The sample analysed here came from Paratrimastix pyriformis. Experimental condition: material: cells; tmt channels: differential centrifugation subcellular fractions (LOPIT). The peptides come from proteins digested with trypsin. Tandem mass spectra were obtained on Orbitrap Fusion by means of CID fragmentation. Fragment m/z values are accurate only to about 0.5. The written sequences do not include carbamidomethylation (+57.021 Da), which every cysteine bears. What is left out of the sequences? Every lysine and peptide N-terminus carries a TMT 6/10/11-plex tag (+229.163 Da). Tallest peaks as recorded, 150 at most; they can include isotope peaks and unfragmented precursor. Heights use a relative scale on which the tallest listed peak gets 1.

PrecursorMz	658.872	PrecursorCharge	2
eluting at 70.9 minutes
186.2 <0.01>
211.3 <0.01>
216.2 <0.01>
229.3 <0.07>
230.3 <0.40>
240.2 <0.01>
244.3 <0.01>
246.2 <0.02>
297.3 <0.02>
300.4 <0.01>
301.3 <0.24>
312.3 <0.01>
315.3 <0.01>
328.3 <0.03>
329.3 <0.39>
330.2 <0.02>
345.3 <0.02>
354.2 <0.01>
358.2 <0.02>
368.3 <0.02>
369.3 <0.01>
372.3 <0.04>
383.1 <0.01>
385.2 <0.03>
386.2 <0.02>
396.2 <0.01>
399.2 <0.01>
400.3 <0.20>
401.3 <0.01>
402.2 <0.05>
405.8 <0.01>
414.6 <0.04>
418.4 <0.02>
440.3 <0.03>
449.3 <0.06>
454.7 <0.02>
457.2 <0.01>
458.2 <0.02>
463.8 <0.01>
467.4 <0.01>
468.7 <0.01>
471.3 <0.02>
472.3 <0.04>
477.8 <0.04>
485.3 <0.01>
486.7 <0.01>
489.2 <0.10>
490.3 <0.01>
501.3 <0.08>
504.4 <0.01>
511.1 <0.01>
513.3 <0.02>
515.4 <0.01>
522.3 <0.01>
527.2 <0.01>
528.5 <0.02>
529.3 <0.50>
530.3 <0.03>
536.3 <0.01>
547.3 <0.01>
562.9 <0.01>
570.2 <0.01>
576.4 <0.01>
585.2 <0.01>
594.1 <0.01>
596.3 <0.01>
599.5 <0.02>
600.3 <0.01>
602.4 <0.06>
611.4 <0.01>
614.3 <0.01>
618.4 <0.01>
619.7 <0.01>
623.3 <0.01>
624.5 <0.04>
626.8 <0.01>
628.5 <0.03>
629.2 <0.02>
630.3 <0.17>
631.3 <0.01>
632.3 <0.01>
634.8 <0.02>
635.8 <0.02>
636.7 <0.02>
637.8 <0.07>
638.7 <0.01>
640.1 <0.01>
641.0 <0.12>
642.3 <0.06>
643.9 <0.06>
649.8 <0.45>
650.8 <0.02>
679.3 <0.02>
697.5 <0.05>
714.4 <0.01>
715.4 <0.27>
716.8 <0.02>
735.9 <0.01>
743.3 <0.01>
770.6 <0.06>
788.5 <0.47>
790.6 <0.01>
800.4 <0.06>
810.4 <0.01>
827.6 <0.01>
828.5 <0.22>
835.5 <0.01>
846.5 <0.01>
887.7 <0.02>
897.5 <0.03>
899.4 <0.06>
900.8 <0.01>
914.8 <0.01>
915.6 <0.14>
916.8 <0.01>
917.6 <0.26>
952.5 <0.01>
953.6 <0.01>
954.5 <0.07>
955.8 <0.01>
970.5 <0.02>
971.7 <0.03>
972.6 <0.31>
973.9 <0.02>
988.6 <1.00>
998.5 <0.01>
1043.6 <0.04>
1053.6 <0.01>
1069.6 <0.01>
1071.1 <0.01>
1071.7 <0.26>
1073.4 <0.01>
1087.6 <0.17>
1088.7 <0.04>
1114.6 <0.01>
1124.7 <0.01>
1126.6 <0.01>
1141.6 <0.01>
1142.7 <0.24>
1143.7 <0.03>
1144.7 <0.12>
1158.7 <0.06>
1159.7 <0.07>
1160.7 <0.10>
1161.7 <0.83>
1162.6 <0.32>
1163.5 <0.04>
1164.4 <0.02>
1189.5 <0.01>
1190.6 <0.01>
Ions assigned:
y4	402.2
y5 +S	489.2
y6 +L	602.4
y8 +EG	788.5
y9 +E	917.6
y10 +A	988.6
b1 +V	329.3
b2 +A	400.3
b3 +E	529.3
b5 +EG	715.4
b6 +L	828.5
b7 +S	915.6
b8 +G	972.6
b9 +V	1071.7
b10 +A	1142.7
y3-NH3	328.3
y4-NH3	385.2
y5-H2O	471.3
y5-NH3	472.3
y9-H2O	899.4
y10-H2O	970.5
b5-H2O	697.5
b7-H2O	897.5
b8-H2O	954.5
a1	301.3
a2	372.3
a3	501.3
a4	630.3
a9	1043.6
prec-H2O++	649.8
b2 isotope	401.3
y5 isotope	490.3
b3 isotope	530.3
b10 isotope	1143.7
Proposed peptide: VAEEGLSGVAR
ID confidence: 0.99
Also possible: none
Molecular formula: C53[13C]4H98N15[15N]O19
Monoisotopic mass: 1315.7299 Da
Matched intensity: 60%
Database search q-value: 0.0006
Protein match: Highly reducing polyketide synthase sdnO (PAPYR_8743, A0ABQ8UFG9)
Measured neutral mass: 1315.729 Da
Stretches of unproven order: E4-G5